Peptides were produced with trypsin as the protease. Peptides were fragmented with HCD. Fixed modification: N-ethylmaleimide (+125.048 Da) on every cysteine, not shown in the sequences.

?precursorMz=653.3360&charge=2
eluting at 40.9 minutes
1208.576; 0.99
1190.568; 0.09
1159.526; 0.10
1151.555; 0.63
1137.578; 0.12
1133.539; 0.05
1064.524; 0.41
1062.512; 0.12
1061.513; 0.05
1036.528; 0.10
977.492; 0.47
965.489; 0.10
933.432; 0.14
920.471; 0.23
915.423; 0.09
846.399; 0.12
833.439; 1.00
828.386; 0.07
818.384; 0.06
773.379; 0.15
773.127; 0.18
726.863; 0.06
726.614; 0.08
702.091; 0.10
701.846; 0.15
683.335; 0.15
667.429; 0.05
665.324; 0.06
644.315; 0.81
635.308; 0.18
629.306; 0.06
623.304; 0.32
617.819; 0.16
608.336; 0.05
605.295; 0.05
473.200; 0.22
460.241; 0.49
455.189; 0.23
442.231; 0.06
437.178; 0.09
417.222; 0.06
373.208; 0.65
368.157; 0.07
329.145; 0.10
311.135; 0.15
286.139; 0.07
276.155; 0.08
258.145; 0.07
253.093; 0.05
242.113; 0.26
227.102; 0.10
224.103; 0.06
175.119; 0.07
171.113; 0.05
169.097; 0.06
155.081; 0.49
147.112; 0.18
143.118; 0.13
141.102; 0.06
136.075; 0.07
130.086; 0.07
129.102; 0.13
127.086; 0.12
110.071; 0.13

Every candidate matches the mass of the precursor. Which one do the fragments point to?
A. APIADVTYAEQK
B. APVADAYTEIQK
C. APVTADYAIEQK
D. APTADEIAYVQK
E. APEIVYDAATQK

D
Ion matches (b and y): 4 for A, 4 for B, 4 for C, 7 for D and 4 for E.

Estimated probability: 99%
Labelled peaks: 129.102 = y1-H2O, 130.086 = y1-NH3, 136.075 = Y immonium, 141.102 = a2, 147.112 = y1, 169.097 = b2, 258.145 = y2-NH3, 417.222 = y7-NH3^2, 608.336 = y5, 617.819 = y11^2, 833.439 = y7-NH3, 965.489 = y8, 1036.528 = y9, 1137.578 = y10